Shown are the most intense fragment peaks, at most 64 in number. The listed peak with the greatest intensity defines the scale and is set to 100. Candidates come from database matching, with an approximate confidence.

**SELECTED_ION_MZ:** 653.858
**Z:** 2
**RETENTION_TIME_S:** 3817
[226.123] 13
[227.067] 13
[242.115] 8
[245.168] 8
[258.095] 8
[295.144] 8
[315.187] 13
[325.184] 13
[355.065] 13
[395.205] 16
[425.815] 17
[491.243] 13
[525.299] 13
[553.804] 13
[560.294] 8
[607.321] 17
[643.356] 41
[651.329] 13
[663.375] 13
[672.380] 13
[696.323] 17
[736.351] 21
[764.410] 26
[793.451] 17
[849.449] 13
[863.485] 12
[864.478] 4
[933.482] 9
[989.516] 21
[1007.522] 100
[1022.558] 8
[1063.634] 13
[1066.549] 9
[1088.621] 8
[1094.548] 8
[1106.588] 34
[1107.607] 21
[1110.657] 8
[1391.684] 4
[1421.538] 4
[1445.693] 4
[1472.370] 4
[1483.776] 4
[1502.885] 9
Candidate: SLVGSVLQQYGR
Probability: 0.99
Elemental formula: C57H95N17O18
Calculated monoisotopic mass: 1305.7041 Da
Intensity explained: 39%
Cleavages seen: 6 of 11
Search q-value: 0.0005
Protein's organism: Oncorhynchus mykiss
Observed mass: 1305.701 Da
Fragment matches: y(3)+ 395.205; y(5)+ 651.329; y(6)+ 764.410; y(7)+ 863.485; y(9)+ 1007.522; y(10)+ 1106.588; y(10)++ 553.804; y(8)-NH3+ 933.482; y(9)-H2O+ 989.516; b(6)-H2O+ 525.299

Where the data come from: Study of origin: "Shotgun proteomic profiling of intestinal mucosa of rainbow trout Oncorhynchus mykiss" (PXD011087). Sample species: Oncorhynchus mykiss. Conditions of this sample: material: posterior intestinal mucosa; treatment: mock exposure (sterile tryptic soya broth); time: 3 days post exposure; extract: FASP tryptic digest. The peptides come from proteins digested with trypsin. Note that the instrument was TripleTOF 5600.